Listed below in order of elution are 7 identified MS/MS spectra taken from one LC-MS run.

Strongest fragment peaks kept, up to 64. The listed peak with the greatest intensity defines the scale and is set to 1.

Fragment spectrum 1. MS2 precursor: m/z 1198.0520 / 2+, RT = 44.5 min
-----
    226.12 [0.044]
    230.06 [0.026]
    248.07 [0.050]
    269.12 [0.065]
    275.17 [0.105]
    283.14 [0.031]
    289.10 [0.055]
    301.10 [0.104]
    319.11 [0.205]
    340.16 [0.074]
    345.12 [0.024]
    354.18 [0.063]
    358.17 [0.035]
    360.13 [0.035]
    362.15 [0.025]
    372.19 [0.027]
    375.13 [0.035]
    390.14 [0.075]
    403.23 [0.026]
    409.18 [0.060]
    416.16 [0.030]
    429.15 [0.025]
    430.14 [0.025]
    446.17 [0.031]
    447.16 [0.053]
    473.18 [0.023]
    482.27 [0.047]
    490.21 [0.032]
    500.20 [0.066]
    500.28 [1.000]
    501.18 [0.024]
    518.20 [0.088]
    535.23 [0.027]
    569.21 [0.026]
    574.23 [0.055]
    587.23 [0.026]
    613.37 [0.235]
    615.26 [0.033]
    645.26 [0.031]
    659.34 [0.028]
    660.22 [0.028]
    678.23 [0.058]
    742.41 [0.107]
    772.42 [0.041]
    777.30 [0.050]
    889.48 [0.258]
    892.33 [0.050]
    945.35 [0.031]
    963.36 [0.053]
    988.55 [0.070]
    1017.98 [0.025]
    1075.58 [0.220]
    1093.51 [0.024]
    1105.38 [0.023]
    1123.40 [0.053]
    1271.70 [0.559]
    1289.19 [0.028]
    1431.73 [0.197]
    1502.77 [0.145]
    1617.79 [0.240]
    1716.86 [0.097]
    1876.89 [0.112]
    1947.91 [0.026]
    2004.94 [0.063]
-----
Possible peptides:
1. C[Carbamidomethyl]SAAGAC[Carbamidomethyl]VDAC[Carbamidomethyl]PVSVFELPQGAK picked at isotope +1 - very high, 99%
Molecular formula: C100H160N28O34S3
Matched peaks:
mz,ion
226.12,internal PQ
230.06,b2-H2O
248.07,b2
275.17,y3
283.14,internal PQG
289.10,internal GAC[Carbamidomethyl]
301.10,b3-H2O
319.11,b3
354.18,internal PQGA
360.13,internal AGAC[Carbamidomethyl]
362.15,a4
375.13,internal C[Carbamidomethyl]VD
390.14,b4
403.23,y4
429.15,b5-H2O
446.17,internal AC[Carbamidomethyl]VD
447.16,b5
490.21,a6
500.20,b6-H2O
500.28,y5
518.20,b6
613.37,y6
659.34,internal PVSVFE
660.22,b7-H2O
678.23,b7
742.41,y7
777.30,b8
889.48,y8
892.33,b9
945.35,b10-H2O
963.36,b10
988.55,y9
1075.58,y10
1105.38,b11-H2O
1123.40,b11
1271.70,y12
1431.73,y13
1502.77,y14
1617.79,y15
1716.86,y16
1876.89,y17
1947.91,y18
2004.94,y19

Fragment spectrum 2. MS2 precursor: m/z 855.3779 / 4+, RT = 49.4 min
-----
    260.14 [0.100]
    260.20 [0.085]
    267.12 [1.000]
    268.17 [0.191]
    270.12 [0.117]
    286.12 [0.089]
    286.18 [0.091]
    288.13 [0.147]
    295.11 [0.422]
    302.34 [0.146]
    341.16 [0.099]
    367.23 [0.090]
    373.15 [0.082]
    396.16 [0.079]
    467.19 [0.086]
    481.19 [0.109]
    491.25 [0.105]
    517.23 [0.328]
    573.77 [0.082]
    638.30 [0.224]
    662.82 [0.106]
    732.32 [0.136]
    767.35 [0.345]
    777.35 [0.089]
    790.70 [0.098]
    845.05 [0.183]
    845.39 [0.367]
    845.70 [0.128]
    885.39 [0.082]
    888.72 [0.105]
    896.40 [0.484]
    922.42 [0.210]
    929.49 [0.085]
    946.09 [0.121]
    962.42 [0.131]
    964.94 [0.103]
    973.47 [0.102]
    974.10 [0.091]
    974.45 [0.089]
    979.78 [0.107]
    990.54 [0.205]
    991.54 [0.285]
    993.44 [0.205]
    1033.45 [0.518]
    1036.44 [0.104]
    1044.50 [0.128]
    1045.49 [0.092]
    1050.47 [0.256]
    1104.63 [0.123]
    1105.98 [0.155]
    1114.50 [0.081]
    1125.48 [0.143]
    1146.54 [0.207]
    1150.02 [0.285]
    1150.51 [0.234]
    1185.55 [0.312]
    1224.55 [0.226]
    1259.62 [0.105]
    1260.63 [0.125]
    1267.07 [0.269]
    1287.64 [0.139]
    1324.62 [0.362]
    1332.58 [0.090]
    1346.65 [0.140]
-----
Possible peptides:
1. YMWTATMYAAQNGHADC[Carbamidomethyl]VSLLHEEFGMQR picked at isotope +1 - very high, 99%
Molecular formula: C148H217N41O45S4
Matched peaks:
mz,ion
260.14,internal WT-CO
267.12,a2
270.12,internal WT-H2O
288.13,internal WT
295.11,b2
396.16,internal TMY
467.19,internal ATMY
481.19,b3
491.25,y4
517.23,y8++
573.77,y9++
638.30,y5
767.35,y6
790.70,y21+++
845.05,y22+++
845.39,y22+++ isotope
888.72,y23+++
896.40,y7
922.42,y24+++
946.09,y25+++
964.94,y16++
979.78,y26+++
993.44,y17++
1033.45,y8
1036.44,b18++
1050.47,y18++
1105.98,y19-NH3++
1114.50,y19++
1146.54,y9
1150.02,y20++
1185.55,y21++
1259.62,y10
1260.63,y10 isotope
1267.07,y22++
1332.58,y23++
1346.65,y11

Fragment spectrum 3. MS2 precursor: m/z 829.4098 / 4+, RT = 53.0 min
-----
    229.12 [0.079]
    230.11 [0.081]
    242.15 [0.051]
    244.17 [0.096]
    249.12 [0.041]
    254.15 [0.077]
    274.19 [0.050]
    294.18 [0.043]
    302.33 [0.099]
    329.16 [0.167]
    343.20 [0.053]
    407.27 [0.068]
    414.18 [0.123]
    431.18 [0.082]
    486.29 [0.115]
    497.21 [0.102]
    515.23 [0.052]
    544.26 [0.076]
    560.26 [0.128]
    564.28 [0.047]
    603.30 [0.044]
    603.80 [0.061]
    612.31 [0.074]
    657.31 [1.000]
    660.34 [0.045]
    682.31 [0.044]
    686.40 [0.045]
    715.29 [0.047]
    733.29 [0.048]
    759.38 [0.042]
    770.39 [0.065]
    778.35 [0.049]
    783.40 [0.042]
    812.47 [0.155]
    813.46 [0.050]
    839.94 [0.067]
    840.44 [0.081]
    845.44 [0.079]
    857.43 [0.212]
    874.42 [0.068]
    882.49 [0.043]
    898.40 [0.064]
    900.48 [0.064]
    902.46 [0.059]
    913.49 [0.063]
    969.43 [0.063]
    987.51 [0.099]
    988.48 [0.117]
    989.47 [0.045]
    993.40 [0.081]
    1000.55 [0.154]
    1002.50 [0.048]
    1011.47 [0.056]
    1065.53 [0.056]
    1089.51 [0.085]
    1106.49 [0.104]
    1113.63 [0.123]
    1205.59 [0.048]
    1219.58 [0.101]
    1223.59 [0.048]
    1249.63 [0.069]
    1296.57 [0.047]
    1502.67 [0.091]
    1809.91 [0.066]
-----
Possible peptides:
1. PIESHPAIGYGTITQLMPGMQTMSLPPQC[Carbamidomethyl]R picked at isotope +3 - high, 90%
Molecular formula: C143H231N39O43S4
Matched peaks:
mz,ion
230.11,internal TQ
242.15,internal QL
329.16,y5++
343.20,internal ITQ
414.18,internal PGMQ
515.23,internal PGMQT
560.26,y4
564.28,b5
603.30,b12-H2O++
603.80,b12-H2O++ isotope
612.31,b12++
657.31,y5
770.39,y6
783.40,b15++
839.94,b16++
840.44,b16++ isotope
845.44,b8
857.43,y7
902.46,b9
988.48,y8
1065.53,b10
1089.51,y9
1205.59,y21++
1219.58,b23-NH3++
1223.59,b12
1502.67,y13
1809.91,b17

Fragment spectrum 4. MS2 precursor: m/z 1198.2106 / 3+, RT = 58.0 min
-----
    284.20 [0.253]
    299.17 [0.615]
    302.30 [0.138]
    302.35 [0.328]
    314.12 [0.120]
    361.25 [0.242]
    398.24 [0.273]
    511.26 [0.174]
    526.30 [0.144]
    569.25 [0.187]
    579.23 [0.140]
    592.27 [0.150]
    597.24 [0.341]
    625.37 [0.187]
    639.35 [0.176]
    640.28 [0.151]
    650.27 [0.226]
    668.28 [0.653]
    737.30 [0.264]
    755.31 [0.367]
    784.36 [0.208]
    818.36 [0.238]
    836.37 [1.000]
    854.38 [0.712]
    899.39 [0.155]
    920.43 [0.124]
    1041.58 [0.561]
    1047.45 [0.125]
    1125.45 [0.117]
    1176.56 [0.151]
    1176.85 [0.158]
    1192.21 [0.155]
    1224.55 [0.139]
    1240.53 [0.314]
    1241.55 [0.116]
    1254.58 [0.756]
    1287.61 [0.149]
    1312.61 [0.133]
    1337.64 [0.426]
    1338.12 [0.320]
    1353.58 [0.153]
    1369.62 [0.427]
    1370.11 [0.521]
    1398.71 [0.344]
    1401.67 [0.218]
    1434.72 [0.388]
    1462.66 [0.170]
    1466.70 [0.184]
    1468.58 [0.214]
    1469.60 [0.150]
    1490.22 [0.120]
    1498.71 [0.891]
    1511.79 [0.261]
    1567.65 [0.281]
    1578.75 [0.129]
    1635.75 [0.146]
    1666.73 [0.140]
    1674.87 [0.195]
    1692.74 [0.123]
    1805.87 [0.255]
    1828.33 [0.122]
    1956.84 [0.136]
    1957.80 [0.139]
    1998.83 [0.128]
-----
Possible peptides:
1. EMAQHASVPC[Carbamidomethyl]INALDDFGHPLQM[Oxidation]VC[Carbamidomethyl]DFMTIK picked at isotope +1 - high, 90%
Molecular formula: C154H239N41O48S5
Matched peaks:
mz,ion
299.17,internal INA
314.12,b3-H2O
361.25,y3
569.25,a5
579.23,b5-H2O
597.24,b5
639.35,y5
640.28,a6
650.27,b6-H2O
668.28,b6
737.30,b7-H2O
755.31,b7
836.37,b8-H2O
854.38,b8
920.43,y15++
1047.45,b19++
1192.21,precursor-NH3+++
1224.55,b11
1312.61,y22-NH3++
1369.62,y23++
1401.67,y11
1434.72,y12-CH4SO
1462.66,y25++
1498.71,y12
1635.75,y13
1666.73,b29++
1956.84,b18

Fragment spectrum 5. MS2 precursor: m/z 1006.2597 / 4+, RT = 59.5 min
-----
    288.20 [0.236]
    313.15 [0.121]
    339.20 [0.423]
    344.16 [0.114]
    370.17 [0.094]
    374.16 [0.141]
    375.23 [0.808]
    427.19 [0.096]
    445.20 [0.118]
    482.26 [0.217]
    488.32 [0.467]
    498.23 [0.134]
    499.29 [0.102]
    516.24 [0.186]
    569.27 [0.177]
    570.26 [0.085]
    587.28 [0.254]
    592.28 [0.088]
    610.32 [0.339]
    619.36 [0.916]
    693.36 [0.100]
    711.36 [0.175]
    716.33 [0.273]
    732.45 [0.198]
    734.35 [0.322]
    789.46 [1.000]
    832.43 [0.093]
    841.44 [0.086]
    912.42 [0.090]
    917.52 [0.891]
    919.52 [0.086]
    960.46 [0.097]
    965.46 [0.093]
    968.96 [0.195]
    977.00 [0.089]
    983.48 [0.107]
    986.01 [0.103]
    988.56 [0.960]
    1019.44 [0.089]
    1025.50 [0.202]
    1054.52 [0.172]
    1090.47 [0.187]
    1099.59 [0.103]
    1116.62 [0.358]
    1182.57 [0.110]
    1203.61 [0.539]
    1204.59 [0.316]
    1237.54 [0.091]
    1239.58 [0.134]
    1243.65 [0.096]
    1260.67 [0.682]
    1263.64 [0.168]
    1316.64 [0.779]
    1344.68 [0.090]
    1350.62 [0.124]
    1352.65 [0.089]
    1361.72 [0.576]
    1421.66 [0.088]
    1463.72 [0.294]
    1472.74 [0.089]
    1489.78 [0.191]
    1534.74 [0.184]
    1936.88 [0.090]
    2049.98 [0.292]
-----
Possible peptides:
1. AATSGQAFPQC[Carbamidomethyl]VFSHYALIPSSPLQTGSQAQGIMLSIR picked at isotope +2 - high, 90%
Molecular formula: C177H279N49O54S2
Matched peaks:
mz,ion
288.20,y2
313.15,b4-H2O
339.20,internal PLQ
344.16,internal SGQA
370.17,b5-H2O
374.16,internal TSGQ
375.23,y3
482.26,internal PSSPL
488.32,y4
498.23,b6-H2O
516.24,b6
569.27,b7-H2O
587.28,b7
610.32,internal PSSPLQ
619.36,y5
716.33,b8-H2O
732.45,y6
734.35,b8
789.46,y7
917.52,y8
968.96,b18++
986.01,y19++
988.56,y9
1025.50,b19++
1099.59,y10-NH3
1116.62,y10
1243.65,y12-NH3
1260.67,y12
1361.72,y13
1472.74,y14-NH3
1489.78,y14
2049.98,b19

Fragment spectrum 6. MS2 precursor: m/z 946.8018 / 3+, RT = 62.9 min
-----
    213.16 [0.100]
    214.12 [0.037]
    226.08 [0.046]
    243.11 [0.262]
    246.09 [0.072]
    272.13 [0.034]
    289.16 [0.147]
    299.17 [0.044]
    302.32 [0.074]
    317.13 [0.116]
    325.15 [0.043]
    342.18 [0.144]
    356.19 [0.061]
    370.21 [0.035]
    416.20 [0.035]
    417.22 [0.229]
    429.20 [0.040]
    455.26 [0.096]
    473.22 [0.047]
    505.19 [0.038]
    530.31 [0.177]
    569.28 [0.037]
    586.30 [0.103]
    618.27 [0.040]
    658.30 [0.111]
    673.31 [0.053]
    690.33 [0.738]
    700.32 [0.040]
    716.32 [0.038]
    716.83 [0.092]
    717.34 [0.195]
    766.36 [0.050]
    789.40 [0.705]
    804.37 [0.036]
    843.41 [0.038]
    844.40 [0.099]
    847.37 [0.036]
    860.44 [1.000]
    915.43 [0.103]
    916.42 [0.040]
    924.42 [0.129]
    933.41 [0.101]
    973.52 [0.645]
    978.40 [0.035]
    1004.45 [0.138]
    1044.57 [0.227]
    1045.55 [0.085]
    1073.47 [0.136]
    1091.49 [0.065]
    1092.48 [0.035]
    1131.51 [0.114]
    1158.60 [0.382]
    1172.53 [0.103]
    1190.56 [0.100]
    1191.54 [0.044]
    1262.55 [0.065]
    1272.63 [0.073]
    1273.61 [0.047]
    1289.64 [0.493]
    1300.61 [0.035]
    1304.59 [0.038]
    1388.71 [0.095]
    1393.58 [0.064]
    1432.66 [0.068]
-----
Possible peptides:
1. VLGGQMMSEASVNQVM[Oxidation]NALAVC[Carbamidomethyl]IQNR picked at isotope +2 - high, 90%
Molecular formula: C115H198N36O39S4
Matched peaks:
mz,ion
213.16,b2
214.12,internal VN
243.11,internal NQ
272.13,y2-NH3
289.16,y2
299.17,internal NAL
317.13,internal GQM
342.18,internal VNQ
356.19,internal IQN
370.21,internal NALA
417.22,y3
455.26,b5
530.31,y4
569.28,b6-NH3
586.30,b6
673.31,y5-NH3
690.33,y5
700.32,b7-NH3
717.34,b7
789.40,y6
804.37,b8
843.41,y7-NH3
860.44,y7
933.41,b9
973.52,y8
1004.45,b10
1044.57,y9
1073.47,b11-H2O
1091.49,b11
1158.60,y10
1172.53,b12-H2O
1190.56,b12
1304.59,b13
1432.66,b14

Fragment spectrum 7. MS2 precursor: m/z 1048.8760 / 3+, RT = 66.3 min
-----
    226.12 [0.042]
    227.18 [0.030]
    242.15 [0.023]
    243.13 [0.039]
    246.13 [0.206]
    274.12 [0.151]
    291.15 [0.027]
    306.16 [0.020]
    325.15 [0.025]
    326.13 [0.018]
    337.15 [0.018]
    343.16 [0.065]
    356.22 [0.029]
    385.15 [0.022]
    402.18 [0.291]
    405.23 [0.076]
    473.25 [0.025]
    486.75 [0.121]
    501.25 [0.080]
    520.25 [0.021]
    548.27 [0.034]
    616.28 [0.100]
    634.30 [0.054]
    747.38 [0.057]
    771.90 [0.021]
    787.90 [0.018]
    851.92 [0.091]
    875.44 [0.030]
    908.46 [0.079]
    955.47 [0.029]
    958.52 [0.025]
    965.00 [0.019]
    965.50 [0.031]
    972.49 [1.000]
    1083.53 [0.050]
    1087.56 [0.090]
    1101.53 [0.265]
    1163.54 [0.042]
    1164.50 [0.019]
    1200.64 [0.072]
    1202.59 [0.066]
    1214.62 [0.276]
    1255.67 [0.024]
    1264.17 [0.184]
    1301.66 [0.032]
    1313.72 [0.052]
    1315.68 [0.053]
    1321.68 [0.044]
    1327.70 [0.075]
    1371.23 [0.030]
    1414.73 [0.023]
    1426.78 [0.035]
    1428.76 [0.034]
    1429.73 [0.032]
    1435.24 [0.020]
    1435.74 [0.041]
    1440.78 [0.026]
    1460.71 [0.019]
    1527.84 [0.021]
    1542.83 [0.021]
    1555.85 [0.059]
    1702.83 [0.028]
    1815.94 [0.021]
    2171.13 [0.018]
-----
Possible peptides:
1. C[Carbamidomethyl]LQVDPMYRPSILELLLEPQINDVMR picked at isotope +2 - very high, 99%
Molecular formula: C138H228N36O41S3
Matched peaks:
mz,ion
226.12,internal PQ
227.18,internal IL
242.15,internal LQ
243.13,internal LE
246.13,a2
274.12,b2
306.16,y2
343.16,internal QVD
356.22,internal ILE
385.15,b3-NH3
402.18,b3
405.23,y3
473.25,a4
486.75,y8++
501.25,b4
520.25,y4
548.27,internal PMYR
616.28,b5
634.30,y5
747.38,y6
851.92,b14++
875.44,y7
908.46,b15++
955.47,y8-NH3
965.00,b16++
965.50,b16++ isotope
972.49,y8
1083.53,y9-H2O
1101.53,y9
1163.54,b9
1214.62,y10
1255.67,y21-NH3++
1264.17,y21++
1321.68,y22++
1327.70,y11
1371.23,y23++
1435.24,y24++
1435.74,y24++ isotope
1440.78,y12
1460.71,b12
1702.83,b14
1815.94,b15
2171.13,b18

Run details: The specimen is from Giardia duodenalis assemblage B. The sample: strain: WBC6; material: trophozoites; genotype: wild type (untransfected); medium: modified TYI-S-33. Proteolysis: trypsin. Instrument: Q Exactive HF (fragmentation by HCD).